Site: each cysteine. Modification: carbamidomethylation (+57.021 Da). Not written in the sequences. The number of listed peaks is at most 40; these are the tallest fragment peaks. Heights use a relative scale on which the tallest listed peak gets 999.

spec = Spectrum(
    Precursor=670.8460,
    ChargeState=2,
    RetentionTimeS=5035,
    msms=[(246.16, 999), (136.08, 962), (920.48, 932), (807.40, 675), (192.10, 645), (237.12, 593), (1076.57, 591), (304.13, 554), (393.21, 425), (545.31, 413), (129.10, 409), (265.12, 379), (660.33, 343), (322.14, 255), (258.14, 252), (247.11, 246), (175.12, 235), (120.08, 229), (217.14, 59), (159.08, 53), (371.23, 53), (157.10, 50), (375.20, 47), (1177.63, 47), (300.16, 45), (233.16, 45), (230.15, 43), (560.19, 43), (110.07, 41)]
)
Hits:
* YTGVLFDALDAR, probability 0.99
Monoisotopic mass: 1339.6772 Da
Error: +0.2 ppm
Intensity explained: 86%
Bond coverage: 9 of 11
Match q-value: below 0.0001
Observed mass: 1339.677 Da
Stretches of unproven order: A8-D10
Assigned peaks: 246.16 (y2), 136.08 (immonium Y), 920.48 (y8), 807.40 (y7), 237.12 (a2), 1076.57 (y10), 304.13 (b3-H2O), 545.31 (y5), 129.10 (int GV-CO), 265.12 (b2), 660.33 (y6), 322.14 (b3), 258.14 (int TGV), 247.11 (b2-H2O), 175.12 (y1), 120.08 (immonium F), 159.08 (int TG), 371.23 (int TGVL), 157.10 (int GV), 1177.63 (y11), 300.16 (int DAL)

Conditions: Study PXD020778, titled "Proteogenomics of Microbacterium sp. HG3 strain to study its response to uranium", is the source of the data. Sample source (organism): Microbacterium sp. Conditions of this sample: strain: HG3. Cleavage enzyme: trypsin. For these measurements the instrument was Q Exactive HF.